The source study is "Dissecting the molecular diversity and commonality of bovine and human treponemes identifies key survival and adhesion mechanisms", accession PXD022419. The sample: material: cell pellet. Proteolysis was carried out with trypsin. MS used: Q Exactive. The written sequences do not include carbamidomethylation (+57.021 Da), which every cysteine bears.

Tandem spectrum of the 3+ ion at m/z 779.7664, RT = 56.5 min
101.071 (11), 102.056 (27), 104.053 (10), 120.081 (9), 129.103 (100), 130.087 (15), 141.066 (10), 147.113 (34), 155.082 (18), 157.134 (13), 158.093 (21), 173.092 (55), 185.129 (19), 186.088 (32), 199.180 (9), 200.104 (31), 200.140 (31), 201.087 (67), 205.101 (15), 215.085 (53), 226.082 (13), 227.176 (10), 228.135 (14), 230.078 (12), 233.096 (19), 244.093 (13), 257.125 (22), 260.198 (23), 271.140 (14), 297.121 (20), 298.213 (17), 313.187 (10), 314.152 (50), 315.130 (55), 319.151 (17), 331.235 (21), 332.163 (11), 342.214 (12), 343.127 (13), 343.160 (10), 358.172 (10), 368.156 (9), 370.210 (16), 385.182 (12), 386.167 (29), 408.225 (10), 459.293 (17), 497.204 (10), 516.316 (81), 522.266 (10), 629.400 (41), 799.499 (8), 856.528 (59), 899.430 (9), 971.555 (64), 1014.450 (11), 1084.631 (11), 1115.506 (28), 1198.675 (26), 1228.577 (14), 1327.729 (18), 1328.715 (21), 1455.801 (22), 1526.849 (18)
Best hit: AENAQALLAKENIDGGLIGGAALK
Est. probability: 0.99
Modified residues: none | Matched intensity: 76% | Neutral mass: 2336.277 Da | Order not shown by the fragments: A1-E2, Q5-L8, G16-L17, G20-A21
What each peak is:
101.071 11 imm(Q)
102.056 27 imm(E)
104.053 10 ?
120.081 9 ?
129.103 100 y1-H2O
130.087 15 y1-NH3
141.066 10 ?
147.113 34 y1
155.082 18 ?
157.134 13 AL-CO internal
158.093 21 NA-CO internal
173.092 55 a2
185.129 19 AL internal
186.088 32 NA internal
199.180 9 LL-CO internal
200.104 31 AQ internal
200.140 31 AK internal
201.087 67 b2
205.101 15 ?
215.085 53 ?
226.082 13 EN-H2O internal
227.176 10 LL internal
228.135 14 NI internal
230.078 12 DGG internal
233.096 19 ?
244.093 13 EN internal
257.125 22 GGAA internal
260.198 23 y2
271.140 14 AQA internal
297.121 20 b3-H2O
298.213 17 ALL internal
313.187 10 QAL internal
314.152 50 ?
315.130 55 b3
319.151 17 ?
331.235 21 y3
332.163 11 ?
342.214 12 ?
343.127 13 ?
343.160 10 NID internal
358.172 10 a4
368.156 9 b4-H2O
370.210 16 ?
385.182 12 NAQA internal
386.167 29 b4
408.225 10 ?
459.293 17 y5
497.204 10 b5-NH3
516.316 81 y6
522.266 10 ?
629.400 41 y7
799.499 8 y9
856.528 59 y10
899.430 9 ?
971.555 64 y11
1014.450 11 ?
1084.631 11 y12
1115.506 28 ?
1198.675 26 y13
1228.577 14 ?
1327.729 18 y14
1328.715 21 ?
1455.801 22 y15
1526.849 18 y16
Probable co-eluting peptide: MTVLTDTEFNNFK (2+), giving b2 233.096, b3 332.163, y3 408.225, y4 522.266, y7 899.430, y8 1014.450, y9 1115.506